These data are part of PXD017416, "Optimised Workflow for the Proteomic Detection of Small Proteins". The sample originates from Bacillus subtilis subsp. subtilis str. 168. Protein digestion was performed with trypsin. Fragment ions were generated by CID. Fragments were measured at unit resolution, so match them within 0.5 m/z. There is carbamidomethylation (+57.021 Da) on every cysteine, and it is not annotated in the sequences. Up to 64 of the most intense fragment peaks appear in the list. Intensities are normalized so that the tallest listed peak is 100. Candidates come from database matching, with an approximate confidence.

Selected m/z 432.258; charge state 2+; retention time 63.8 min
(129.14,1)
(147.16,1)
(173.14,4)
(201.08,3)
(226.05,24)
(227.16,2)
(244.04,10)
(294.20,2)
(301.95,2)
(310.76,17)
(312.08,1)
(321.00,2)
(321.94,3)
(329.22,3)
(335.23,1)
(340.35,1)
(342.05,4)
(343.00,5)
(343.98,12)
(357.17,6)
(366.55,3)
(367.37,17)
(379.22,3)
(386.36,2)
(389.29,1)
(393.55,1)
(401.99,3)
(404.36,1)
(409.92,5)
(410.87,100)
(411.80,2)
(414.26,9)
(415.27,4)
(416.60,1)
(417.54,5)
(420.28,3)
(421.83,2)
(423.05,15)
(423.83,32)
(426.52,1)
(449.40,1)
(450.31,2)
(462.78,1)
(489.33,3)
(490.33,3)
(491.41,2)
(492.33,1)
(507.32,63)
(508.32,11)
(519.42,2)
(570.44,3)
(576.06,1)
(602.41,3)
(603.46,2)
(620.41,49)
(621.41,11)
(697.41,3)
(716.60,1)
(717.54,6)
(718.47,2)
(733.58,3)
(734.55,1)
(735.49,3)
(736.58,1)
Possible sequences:
* [Carbamyl]-SIIGRFK - 85%
Modifications: carbamylation on the N-terminus
Molecular formula: C39H66N12O10
Monoisotopic mass: 862.5025 Da
Backbone bonds with an ion: 6 of 6
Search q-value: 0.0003
Protein: Phage shock protein A homolog (ydjF, P54617)
Residues: 2-8
Species: Bacillus subtilis
Precursor neutral mass: 862.501 Da
Peaks accounted for:
(129.14,1) n/a
(147.16,1) n/a
(173.14,4) n/a
(201.08,3) n/a
(226.05,24) b2-H2O
(227.16,2) n/a
(244.04,10) b2
(294.20,2) n/a
(301.95,2) n/a
(310.76,17) y5++
(312.08,1) n/a
(321.00,2) n/a
(321.94,3) n/a
(329.22,3) a3
(335.23,1) n/a
(340.35,1) n/a
(342.05,4) n/a
(343.00,5) n/a
(343.98,12) n/a
(357.17,6) b3
(366.55,3) n/a
(367.37,17) y6++
(379.22,3) n/a
(386.36,2) n/a
(389.29,1) n/a
(393.55,1) n/a
(401.99,3) n/a
(404.36,1) n/a
(409.92,5) n/a
(410.87,100) n/a
(411.80,2) n/a
(414.26,9) b4
(415.27,4) n/a
(416.60,1) n/a
(417.54,5) n/a
(420.28,3) n/a
(421.83,2) n/a
(423.05,15) prec-H2O++
(423.83,32) n/a
(426.52,1) n/a
(449.40,1) n/a
(450.31,2) y3
(462.78,1) n/a
(489.33,3) y4-H2O
(490.33,3) y4-NH3
(491.41,2) n/a
(492.33,1) n/a
(507.32,63) y4
(508.32,11) y4 isotope
(519.42,2) n/a
(570.44,3) b5
(576.06,1) n/a
(602.41,3) y5-H2O
(603.46,2) n/a
(620.41,49) y5
(621.41,11) y5 isotope
(697.41,3) n/a
(716.60,1) n/a
(717.54,6) b6
(718.47,2) b6 isotope
(733.58,3) y6
(734.55,1) y6 isotope
(735.49,3) n/a
(736.58,1) n/a